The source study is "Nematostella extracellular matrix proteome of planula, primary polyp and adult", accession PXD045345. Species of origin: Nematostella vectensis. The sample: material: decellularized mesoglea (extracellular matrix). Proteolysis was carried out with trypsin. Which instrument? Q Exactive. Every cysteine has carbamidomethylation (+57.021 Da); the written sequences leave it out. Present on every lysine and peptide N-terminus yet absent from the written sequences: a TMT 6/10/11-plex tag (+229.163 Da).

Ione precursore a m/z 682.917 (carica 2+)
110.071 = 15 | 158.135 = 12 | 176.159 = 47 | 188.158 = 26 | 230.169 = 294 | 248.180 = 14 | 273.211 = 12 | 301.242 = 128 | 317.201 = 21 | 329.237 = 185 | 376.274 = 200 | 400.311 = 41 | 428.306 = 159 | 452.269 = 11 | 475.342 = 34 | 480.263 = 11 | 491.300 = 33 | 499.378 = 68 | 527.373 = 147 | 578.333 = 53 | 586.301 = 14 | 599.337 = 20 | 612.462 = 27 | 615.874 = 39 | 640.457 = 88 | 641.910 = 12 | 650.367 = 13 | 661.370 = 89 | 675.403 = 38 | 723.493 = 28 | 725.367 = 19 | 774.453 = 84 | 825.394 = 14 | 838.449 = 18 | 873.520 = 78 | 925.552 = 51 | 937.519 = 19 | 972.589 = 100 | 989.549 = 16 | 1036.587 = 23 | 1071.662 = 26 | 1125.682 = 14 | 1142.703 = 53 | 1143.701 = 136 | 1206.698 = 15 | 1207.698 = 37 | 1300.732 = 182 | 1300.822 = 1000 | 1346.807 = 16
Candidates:
1) VVVLM(ox)SDK - 99%
Modified residues: oxidation on M5
Monoisotopic mass: 1363.8151 Da
Intensity explained: 51%
Backbone bonds with an ion: 7 of 7
Species: Nematostella vectensis
Neutral mass: 1363.819 Da
Identified fragments:
110.071 = 15 unknown | 158.135 = 12 unknown | 176.159 = 47 unknown | 188.158 = 26 unknown | 230.169 = 294 cleaved tag | 248.180 = 14 unknown | 273.211 = 12 unknown | 301.242 = 128 a1+ | 317.201 = 21 unknown | 329.237 = 185 b1+ | 376.274 = 200 y1+ | 400.311 = 41 a2+ | 428.306 = 159 b2+ | 452.269 = 11 unknown | 475.342 = 34 unknown | 480.263 = 11 unknown | 491.300 = 33 y2+ | 499.378 = 68 a3+ | 527.373 = 147 b3+ | 578.333 = 53 y3+ | 586.301 = 14 unknown | 599.337 = 20 unknown | 612.462 = 27 a4+ | 615.874 = 39 unknown | 640.457 = 88 b4+ | 641.910 = 12 unknown | 650.367 = 13 unknown | 661.370 = 89 y4-CH4SO+ | 675.403 = 38 unknown | 723.493 = 28 b5-CH4SO+ | 725.367 = 19 y4+ | 774.453 = 84 y5-CH4SO+ | 825.394 = 14 unknown | 838.449 = 18 y5+ | 873.520 = 78 y6-CH4SO+ | 925.552 = 51 b7-CH4SO+ | 937.519 = 19 y6+ | 972.589 = 100 y7-CH4SO+ | 989.549 = 16 b7+ | 1036.587 = 23 y7+ | 1071.662 = 26 unknown | 1125.682 = 14 unknown | 1142.703 = 53 unknown | 1143.701 = 136 unknown | 1206.698 = 15 unknown | 1207.698 = 37 unknown | 1300.732 = 182 unknown | 1300.822 = 1000 unknown | 1346.807 = 16 unknown